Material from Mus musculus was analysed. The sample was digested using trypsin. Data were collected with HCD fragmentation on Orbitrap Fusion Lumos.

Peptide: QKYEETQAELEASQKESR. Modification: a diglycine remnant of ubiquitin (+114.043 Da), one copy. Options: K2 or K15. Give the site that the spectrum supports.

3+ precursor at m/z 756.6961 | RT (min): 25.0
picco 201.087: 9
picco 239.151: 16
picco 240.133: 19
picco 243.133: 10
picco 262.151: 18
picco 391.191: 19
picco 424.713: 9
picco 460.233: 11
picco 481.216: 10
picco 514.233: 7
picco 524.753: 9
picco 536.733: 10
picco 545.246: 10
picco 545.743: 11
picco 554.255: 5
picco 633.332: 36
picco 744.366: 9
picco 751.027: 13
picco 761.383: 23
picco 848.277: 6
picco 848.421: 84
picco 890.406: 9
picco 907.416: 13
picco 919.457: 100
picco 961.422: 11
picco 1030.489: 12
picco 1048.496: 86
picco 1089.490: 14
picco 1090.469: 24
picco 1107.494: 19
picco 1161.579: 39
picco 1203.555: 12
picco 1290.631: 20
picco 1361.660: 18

The peptide is QKYEETQAELEASQK[GG]ESR; the site is K15. The site that agrees with y6 at 848.421, y7 at 919.457 and y8 at 1048.496 is K15 and not K2.

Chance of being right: 99%
Fragment ions: 262.151 [y2] | 391.191 [y3] | 633.332 [y4] | 761.383 [y5] | 848.421 [y6] | 424.713 [y6(2+)] | 919.457 [y7] | 460.233 [y7(2+)] | 1048.496 [y8] | 524.753 [y8(2+)] | 1161.579 [y9] | 1290.631 [y10] | 1361.660 [y11] | 907.416 [b7] | 1107.494 [b9] | 554.255 [b9(2+)] | 744.366 [y5-NH3] | 1030.489 [y8-H2O] | 239.151 [b2-H2O] | 240.133 [b2-NH3] | 961.422 [b8-NH3] | 481.216 [b8-NH3(2+)] | 1089.490 [b9-H2O] | 1090.469 [b9-NH3] | 545.246 [b9-H2O(2+)] | 545.743 [b9-NH3(2+)] | 1203.555 [b10-NH3] | 751.027 [precursor-NH3(3+)] | 201.087 [internal AE] | 243.133 [internal EL]